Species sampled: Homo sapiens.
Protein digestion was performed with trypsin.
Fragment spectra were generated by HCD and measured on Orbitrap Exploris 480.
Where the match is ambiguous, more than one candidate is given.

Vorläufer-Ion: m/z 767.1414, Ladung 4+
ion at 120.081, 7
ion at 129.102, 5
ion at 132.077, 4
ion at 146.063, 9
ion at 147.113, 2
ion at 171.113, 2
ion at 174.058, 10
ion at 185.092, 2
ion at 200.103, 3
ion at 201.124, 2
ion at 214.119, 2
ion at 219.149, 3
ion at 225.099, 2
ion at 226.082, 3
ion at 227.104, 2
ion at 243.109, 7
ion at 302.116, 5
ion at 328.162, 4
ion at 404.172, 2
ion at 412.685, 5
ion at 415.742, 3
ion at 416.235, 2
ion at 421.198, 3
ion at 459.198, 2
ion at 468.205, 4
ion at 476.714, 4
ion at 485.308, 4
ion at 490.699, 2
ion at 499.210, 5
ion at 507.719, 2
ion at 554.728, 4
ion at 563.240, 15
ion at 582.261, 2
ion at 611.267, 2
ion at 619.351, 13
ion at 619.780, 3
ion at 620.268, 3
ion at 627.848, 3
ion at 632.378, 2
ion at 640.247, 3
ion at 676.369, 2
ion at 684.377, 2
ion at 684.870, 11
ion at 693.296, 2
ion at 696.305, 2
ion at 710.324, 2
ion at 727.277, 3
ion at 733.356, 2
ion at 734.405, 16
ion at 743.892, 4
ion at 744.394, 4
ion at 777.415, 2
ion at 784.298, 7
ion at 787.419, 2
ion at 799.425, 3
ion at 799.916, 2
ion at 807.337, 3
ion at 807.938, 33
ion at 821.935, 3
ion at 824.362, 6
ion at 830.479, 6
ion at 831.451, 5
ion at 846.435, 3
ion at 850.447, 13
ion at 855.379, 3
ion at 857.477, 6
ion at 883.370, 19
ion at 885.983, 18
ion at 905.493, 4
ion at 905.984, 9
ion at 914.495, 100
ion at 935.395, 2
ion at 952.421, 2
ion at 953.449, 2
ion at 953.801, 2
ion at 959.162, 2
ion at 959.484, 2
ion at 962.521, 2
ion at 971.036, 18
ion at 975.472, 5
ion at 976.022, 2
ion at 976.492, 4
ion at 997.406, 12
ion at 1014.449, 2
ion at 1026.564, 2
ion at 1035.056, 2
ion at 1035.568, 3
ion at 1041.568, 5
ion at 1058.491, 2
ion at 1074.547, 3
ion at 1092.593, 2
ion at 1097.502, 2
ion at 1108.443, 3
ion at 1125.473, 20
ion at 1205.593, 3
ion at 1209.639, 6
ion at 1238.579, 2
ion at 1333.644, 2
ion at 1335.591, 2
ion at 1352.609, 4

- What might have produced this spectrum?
  1) (+42.01)-MQNSHSGVNQLGGVFVNGRPLPDSTRQK (high)

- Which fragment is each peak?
  147.113 is y(1) | 619.351 is y(5) | 1041.568 is y(9) | 627.848 is y(11)++ | 684.870 is y(12)++ | 734.405 is y(13)++ | 807.938 is y(14)++ | 857.477 is y(15)++ | 885.983 is y(16)++ | 914.495 is y(17)++ | 971.036 is y(18)++ | 1035.056 is y(19)++ | 174.058 is b(1) | 302.116 is b(2) | 640.247 is b(5) | 727.277 is b(6) | 784.298 is b(7) | 883.370 is b(8) | 997.406 is b(9) | 499.210 is b(9)++ | 1125.473 is b(10) | 563.240 is b(10)++ | 619.780 is b(11)++ | 1352.609 is b(13) | 129.102 is y(1)-H2O | 799.425 is y(14)-NH3++ | 905.493 is y(17)-H2O++ | 905.984 is y(17)-NH3++ | 962.521 is y(18)-NH3++ | 490.699 is b(9)-NH3++ | 1108.443 is b(10)-NH3 | 554.728 is b(10)-NH3++ | 611.267 is b(11)-NH3++ | 146.063 is a(1) | 855.379 is a(8) | 171.113 is internal LG | 214.119 is internal VN | 225.099 is internal SH | 243.109 is internal QN | 120.081 is immonium F

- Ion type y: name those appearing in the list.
  y1, y5, y9, y11, y12, y13, y14, y15, y16, y17, y18 and y19.